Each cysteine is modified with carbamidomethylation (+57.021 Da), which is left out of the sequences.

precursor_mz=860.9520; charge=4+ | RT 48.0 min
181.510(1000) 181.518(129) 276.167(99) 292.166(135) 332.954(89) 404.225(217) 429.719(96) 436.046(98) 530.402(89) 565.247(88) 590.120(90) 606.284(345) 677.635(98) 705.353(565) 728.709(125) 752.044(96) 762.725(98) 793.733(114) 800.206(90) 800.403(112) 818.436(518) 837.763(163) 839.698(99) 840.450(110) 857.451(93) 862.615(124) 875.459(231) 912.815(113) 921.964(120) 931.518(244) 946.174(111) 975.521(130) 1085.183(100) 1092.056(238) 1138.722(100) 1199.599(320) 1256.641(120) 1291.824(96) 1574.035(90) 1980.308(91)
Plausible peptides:
1. YKPCLPLINHQIYDSPLESQLLLVSDGATR	90%
Mods: only the fixed ones; Theoretical neutral mass: 3439.7810 Da; Precursor mass error: -0.6 ppm; Cleavages seen: 8 of 29; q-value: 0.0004; Protein: tripeptidyl-peptidase II (CHLRE_16g675350v5, A0A2K3CVF8); Stretches of unproven order: Y1-K2, P3-S15, P16-L21, S25-D26, G27-A28, T29-R30
Ion assignments: y2 276.167, y4 404.225, y6 606.284, y7 705.353, y8 818.436, y9 931.518, b2 292.166, b15++ 921.964, b23+++ 912.815

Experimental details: The sample is from Chlamydomonas reinhardtii. The sample: strain: CC-4422 (dhc1b-3, mt+); genotype: dhc1b-3 temperature-sensitive dynein-2 heavy chain mutant; material: cilia; treatment: 34 °C for 10 hours, in situ DSSO cross-linking; medium: Tris-acetate-phosphate (TAP); extract: DSSO cross-linked peptides, size exclusion chromatography fraction; fraction: SEC A4. Cleaved with trypsin. Instrument = Orbitrap Eclipse.